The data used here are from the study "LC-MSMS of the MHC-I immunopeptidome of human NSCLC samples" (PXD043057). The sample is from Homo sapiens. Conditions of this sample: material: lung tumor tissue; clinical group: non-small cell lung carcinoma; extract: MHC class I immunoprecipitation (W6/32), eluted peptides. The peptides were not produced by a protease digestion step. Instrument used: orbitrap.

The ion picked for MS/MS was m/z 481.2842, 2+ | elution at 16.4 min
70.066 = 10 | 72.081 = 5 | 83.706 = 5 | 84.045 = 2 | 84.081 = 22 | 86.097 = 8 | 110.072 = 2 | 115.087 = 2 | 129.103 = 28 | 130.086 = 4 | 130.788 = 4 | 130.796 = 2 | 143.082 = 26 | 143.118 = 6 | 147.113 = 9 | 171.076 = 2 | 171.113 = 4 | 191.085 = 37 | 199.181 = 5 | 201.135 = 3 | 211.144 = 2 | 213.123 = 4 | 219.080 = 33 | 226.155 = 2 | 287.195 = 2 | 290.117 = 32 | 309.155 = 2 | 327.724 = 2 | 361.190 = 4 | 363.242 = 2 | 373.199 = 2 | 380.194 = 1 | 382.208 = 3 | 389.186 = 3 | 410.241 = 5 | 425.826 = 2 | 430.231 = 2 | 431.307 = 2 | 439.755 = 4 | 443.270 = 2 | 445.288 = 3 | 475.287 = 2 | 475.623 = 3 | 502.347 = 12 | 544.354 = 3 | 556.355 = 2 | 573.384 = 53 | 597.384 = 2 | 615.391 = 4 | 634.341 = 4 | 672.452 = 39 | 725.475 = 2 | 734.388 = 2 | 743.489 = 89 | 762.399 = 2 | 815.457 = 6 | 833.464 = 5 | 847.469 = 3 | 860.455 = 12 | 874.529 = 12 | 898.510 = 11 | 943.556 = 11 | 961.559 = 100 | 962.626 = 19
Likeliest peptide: SMAVAARKK
Probability: 0.99
Chemical formula: C40H76N14O11S; Calculated mass: 960.5539 Da; Precursor error: -0.0 ppm; Share of listed intensity explained: 77%; Protein match: Myosin-9 (MYH9, P35579); Protein's organism: Homo sapiens; Precursor neutral mass: 960.554 Da
Labelled peaks:
  72.08 imm(V)
  84.08 imm(K-17)
  115.09 int. AA-28
  129.10 y1-18
  130.09 y1-17
  143.08 int. AA
  143.12 int. AV-28
  147.11 y1
  171.11 int. AV
  191.09 a2
  219.08 b2
  287.20 y5(2+)
  290.12 b3
  361.19 a4
  389.19 b4
  431.31 y3
  502.35 y4
  556.36 y5-17
  573.38 y5
  672.45 y6
  743.49 y7
  815.46 b8
  874.53 y8
  961.56 parent